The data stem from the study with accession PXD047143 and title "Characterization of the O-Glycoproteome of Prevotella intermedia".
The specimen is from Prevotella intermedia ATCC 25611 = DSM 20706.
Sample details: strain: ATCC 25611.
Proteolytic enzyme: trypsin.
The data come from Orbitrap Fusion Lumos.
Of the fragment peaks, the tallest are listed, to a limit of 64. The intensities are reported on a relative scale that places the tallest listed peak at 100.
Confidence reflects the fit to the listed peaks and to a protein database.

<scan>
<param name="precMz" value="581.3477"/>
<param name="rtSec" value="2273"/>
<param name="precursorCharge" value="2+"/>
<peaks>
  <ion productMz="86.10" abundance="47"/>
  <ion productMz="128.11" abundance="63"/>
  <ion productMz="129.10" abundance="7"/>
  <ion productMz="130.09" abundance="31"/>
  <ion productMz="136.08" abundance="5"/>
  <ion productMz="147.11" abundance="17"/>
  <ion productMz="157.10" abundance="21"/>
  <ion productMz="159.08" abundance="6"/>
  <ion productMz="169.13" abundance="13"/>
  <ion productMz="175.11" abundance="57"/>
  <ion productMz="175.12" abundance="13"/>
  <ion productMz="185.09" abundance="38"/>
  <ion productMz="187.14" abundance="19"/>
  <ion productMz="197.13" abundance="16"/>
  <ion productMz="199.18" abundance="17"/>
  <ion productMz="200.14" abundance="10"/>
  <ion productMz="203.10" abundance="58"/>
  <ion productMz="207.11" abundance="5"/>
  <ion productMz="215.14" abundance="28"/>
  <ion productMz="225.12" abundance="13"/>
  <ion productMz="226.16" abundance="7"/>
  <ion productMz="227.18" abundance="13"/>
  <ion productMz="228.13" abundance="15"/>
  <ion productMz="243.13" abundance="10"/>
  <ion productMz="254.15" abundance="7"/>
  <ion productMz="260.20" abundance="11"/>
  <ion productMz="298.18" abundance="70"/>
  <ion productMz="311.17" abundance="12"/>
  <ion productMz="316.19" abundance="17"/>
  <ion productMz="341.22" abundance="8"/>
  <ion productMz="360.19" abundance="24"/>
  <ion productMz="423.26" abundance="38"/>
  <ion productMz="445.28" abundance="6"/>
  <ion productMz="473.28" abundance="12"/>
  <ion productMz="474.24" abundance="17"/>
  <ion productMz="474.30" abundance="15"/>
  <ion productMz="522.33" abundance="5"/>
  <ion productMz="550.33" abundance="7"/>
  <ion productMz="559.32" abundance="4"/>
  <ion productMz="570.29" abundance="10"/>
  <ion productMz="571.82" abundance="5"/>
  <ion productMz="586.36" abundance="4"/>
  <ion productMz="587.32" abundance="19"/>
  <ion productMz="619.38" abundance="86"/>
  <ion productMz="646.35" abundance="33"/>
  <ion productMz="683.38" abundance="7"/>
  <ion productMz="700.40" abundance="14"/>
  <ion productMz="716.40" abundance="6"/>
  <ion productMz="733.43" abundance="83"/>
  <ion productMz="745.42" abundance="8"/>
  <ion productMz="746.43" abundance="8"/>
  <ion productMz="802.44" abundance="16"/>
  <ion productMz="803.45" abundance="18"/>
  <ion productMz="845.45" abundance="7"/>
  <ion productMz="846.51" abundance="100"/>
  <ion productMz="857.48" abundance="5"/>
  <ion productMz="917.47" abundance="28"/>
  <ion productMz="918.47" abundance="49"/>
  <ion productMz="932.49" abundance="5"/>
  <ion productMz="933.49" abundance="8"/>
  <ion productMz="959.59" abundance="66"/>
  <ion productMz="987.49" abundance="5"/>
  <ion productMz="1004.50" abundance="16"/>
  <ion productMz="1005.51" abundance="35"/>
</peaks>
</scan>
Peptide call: TTILNPVYIK
P(correct): 99%
Modified residues: none
Theoretical neutral mass: 1160.6805 Da
Explained intensity: 67%
Backbone bonds with an ion: 8 of 9
Residues whose order the peaks leave open: none
Fragment matches:
* 147.11 = y1+
* 260.20 = y2+
* 423.26 = y3+
* 522.33 = y4+
* 619.38 = y5+
* 733.43 = y6+
* 846.51 = y7+
* 959.59 = y8+
* 203.10 = b2+
* 316.19 = b3+
* 129.10 = y1-H2O+
* 130.09 = y1-NH3+
* 716.40 = y6-NH3+
* 185.09 = b2-H2O+
* 298.18 = b3-H2O+
* 175.11 = a2+
* 169.13 = int PV-CO
* 187.14 = int TI-CO
* 197.13 = int PV
* 199.18 = int IL-CO
* 200.14 = int LN-CO
* 215.14 = int TI
* 227.18 = int IL
* 228.13 = int LN
* 311.17 = int NPV
* 341.22 = int ILN
* 360.19 = int PVY
* 473.28 = int PVYI
* 474.24 = int NPVY
* 86.10 = imm. L/I
* 136.08 = imm. Y